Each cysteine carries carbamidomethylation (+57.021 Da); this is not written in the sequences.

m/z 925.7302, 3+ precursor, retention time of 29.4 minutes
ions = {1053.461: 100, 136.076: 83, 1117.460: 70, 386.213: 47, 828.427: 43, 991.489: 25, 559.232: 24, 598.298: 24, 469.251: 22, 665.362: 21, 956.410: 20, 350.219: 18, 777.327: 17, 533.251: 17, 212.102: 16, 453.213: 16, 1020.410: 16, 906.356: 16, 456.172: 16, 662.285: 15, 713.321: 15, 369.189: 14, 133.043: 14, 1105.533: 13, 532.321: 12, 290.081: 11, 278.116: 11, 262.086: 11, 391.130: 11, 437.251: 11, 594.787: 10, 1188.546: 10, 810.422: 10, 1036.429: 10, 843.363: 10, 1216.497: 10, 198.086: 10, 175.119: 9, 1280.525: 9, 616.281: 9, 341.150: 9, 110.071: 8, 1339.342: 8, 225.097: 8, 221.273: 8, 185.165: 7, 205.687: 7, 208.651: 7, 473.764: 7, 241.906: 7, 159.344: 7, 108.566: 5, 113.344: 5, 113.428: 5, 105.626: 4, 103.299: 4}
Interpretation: IVHSLDYYNTCEYPNEDEM[+15.9949]PNR
Chance of being right: 99%
Mods: oxidation on M19
Monoisotopic mass: 2774.1588 Da
Explained intensity: 84%
Cleavages seen: 14 of 21
Order taken from the database: I1-H3, L5-D6, T10-E12, D17-E18, P20-N21
Fragment ions:
175.119 y1
386.213 y3
533.251 y4
777.327 y6
906.356 y7
1020.410 y8
1117.460 y9
559.232 y9++
1280.525 y10
350.219 b3
437.251 b4
665.362 b6
828.427 b7
991.489 b8
1105.533 b9
369.189 y3-NH3
469.251 y4-CH4SO
598.298 y5-CH4SO
713.321 y6-CH4SO
956.410 y8-CH4SO
1053.461 y9-CH4SO
532.321 b5-H2O
810.422 b7-H2O
594.787 b10-H2O++
185.165 a2
212.102 int(PN)
225.097 int(HS)
262.086 int(TC)
278.116 int(YN)
290.081 int(CE)
391.130 int(TCE)
453.213 int(HSLD)
456.172 int(PNED)
110.071 Imm-H
133.043 Imm-C(cam)
136.076 Imm-Y

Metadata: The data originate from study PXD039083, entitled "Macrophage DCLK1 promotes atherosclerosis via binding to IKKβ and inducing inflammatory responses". Biological source: Homo sapiens. Sample details: strain: HEK293T; material: cell lysate immunoprecipitate; genotype: Flag-DCLK1 overexpression; extract: co-immunoprecipitation. The peptides come from proteins digested with trypsin. Mass spectrometer: Q Exactive Plus. Fragmentation method: HCD.